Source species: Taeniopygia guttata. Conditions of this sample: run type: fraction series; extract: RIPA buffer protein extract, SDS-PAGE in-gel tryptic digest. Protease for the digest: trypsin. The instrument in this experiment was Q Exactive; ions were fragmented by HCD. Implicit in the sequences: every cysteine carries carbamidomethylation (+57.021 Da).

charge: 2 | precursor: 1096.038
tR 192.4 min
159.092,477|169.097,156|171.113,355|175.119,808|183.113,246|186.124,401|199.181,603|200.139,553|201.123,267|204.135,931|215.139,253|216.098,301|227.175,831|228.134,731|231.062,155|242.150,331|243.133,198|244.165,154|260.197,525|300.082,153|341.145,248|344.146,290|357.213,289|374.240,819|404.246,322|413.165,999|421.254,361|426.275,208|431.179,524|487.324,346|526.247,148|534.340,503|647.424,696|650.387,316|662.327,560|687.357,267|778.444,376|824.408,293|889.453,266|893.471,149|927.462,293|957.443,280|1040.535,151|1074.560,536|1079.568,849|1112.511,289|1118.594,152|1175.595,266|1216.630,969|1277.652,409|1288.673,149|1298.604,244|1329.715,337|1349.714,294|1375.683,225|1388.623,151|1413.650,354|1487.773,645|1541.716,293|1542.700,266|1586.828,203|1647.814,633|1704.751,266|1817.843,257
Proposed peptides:
1. N[Deamidated]DLSICGTLHSVDQYLNIK - 98%
Formula: C94H151N25O33S
Monoisotopic mass: 2190.0627 Da
Backbone bonds with an ion: 14 of 18
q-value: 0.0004
Marked peaks:
260.197: y2
374.240: y3
487.324: y4
650.387: y5
778.444: y6
893.471: y7
1079.568: y9
1216.630: y10
1329.715: y11
1487.773: y13
1647.814: y14
824.408: y14++
231.062: b2
344.146: b3
431.179: b4
1112.511: b10
1298.604: b12
1704.751: b15
1817.843: b16
357.213: y3-NH3
413.165: b4-H2O
526.247: b5-H2O
957.443: b9-H2O
183.113: int LS-H2O
200.139: int LN-CO
201.123: int LS
215.139: int TL
228.134: int LN